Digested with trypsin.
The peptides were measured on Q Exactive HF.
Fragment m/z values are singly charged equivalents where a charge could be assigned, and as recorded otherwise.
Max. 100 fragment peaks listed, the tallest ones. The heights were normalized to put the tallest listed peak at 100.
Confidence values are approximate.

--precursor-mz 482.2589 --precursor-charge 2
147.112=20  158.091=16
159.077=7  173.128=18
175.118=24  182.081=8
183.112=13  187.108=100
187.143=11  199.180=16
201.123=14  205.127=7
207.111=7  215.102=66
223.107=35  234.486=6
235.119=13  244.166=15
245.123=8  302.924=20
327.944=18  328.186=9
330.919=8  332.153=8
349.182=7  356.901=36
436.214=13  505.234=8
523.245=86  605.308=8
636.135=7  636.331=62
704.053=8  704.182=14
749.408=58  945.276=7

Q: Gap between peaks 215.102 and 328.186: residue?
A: The step is 113.084; leucine or isoleucine (L/I) has residue mass 113.084 and matches it.

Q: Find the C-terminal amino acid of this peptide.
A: R, arginine.

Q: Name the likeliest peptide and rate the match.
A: DVLLSSSSR
Est. probability: 0.99

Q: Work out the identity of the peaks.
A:
  158.091 y1-NH3+
  173.128 int(LS-CO)
  175.118 y1+
  183.112 int(LS-H2O)
  187.108 a2+
  201.123 int(LS)
  215.102 b2+
  245.123 y2-NH3+
  328.186 b3+
  332.153 y3-NH3+
  349.182 y3+
  436.214 y4+
  505.234 y5-H2O+
  523.245 y5+
  636.331 y6+
  749.408 y7+

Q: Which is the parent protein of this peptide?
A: Zinc finger protein 281 (ZNF281, Q9Y2X9), residues 194 to 202.

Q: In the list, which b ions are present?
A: b2 and b3.